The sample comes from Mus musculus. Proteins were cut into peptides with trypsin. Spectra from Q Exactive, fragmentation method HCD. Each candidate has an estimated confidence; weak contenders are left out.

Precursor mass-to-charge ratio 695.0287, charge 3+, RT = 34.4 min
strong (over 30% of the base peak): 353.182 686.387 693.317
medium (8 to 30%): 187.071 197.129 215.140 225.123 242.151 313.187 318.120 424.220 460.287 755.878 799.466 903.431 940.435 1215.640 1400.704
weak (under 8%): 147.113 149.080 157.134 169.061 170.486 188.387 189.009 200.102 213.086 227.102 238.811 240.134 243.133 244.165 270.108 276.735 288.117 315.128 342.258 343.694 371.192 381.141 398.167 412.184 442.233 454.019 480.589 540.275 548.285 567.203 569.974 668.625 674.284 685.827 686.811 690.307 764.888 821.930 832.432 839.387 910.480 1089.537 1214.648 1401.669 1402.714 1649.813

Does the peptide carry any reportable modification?
No, none.

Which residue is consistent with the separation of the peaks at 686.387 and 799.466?
The observed gap, 113.079, agrees with the residue mass of leucine or isoleucine (L/I), 113.084.

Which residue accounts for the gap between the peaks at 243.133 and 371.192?
The peaks are 128.059 apart, matching glutamine (Q) with residue mass 128.059.

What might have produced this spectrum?
  ELQALQGEGETQLPEGQKK (99%)

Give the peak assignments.
147.113: y1
169.061: int. GE-18
187.071: int. GE
200.102: int. QA
215.140: a2
225.123: b2-18
227.102: int. PE
242.151: int. LQ
243.133: b2
270.108: int. GET-18
288.117: int. GET
313.187: int. LQA
315.128: int. QGE
343.694: y6^2
353.182: b3-18
371.192: b3
412.184: int. PEGQ
424.220: b4-18
442.233: b4
460.287: y4
540.275: int. PEGQK
686.387: y6
755.878: y14-18^2
764.888: y14^2
799.466: y7
1214.648: y11
1400.704: y13

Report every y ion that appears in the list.
y1, y4, y6, y7, y11, y13 and y14.

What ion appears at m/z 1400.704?
At m/z 1400.704: y13, corresponding to the last 13 residues (GEGETQLPEGQKK), charge 1+.